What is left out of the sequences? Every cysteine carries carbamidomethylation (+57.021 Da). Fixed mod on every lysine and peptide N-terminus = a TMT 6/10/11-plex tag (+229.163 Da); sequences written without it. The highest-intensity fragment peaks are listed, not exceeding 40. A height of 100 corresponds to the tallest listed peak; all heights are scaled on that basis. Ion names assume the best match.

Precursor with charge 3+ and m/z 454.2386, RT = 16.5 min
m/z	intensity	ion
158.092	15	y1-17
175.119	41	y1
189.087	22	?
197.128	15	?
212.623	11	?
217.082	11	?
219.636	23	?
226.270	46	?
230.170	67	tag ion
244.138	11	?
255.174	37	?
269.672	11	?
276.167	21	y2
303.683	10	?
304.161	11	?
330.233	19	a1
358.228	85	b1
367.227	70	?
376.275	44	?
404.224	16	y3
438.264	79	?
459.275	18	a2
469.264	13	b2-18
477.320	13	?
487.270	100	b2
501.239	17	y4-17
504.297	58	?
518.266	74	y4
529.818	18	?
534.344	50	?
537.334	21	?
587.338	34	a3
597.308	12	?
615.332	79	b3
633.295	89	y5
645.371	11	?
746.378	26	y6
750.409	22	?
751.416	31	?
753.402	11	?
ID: QEQIDNQTR (firm)
Mods: only the fixed ones
Intensity explained: 52%
Backbone bonds with an ion: 8 of 8
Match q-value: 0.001
Order taken from the database: none

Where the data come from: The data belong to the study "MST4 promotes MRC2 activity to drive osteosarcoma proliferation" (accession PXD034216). Derived from Homo sapiens. The sample: strain: SaOS-2; material: osteosarcoma cells; tmt mix: MST4 overexpression and empty vector control, three replicates each. Protein cleavage by trypsin. For these measurements the instrument was Orbitrap Fusion and fragmentation was done by HCD.